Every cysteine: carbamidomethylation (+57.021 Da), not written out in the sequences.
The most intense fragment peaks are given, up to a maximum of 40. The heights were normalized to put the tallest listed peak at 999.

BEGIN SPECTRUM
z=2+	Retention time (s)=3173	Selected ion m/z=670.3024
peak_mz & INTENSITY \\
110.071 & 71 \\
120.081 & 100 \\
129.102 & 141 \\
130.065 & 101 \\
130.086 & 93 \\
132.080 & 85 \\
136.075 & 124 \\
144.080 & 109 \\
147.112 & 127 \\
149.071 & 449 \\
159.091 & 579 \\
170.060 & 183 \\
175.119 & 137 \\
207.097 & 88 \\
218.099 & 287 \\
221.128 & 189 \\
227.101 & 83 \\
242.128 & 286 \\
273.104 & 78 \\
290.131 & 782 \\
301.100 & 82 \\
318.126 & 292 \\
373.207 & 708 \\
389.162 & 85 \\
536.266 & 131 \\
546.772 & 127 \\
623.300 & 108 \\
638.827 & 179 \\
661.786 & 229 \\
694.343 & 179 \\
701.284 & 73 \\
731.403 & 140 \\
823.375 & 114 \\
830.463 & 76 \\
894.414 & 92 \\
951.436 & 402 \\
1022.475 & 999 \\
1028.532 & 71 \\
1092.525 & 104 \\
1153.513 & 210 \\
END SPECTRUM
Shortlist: {"WMAGAEASYPEK": 0.99}
Modifications: none; Formula: C60H86N14O19S; Precursor mass error: -0.9 ppm; Explained intensity: 64%; Bond coverage: 10 of 11; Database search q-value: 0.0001
Assigned peaks: 129.102 is y(1)-H2O | 130.086 is y(1)-NH3 | 136.075 is Imm-Y | 147.112 is y(1) | 159.091 is Imm-W | 227.101 is internal PE | 290.131 is a(2) | 318.126 is b(2) | 373.207 is y(3) | 389.162 is b(3) | 536.266 is y(4) | 623.300 is y(5) | 661.786 is parent-NH3²⁺ | 694.343 is y(6) | 823.375 is y(7) | 894.414 is y(8) | 951.436 is y(9) | 1022.475 is y(10) | 1153.513 is y(11)

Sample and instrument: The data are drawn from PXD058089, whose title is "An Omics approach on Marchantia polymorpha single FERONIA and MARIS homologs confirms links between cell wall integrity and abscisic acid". Species of origin: Marchantia polymorpha. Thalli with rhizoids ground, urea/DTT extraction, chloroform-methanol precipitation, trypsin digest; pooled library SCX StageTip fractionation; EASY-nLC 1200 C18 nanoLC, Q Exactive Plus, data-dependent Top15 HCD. Proteolytic enzyme: trypsin. Instrument and fragmentation method: Q Exactive Plus, HCD.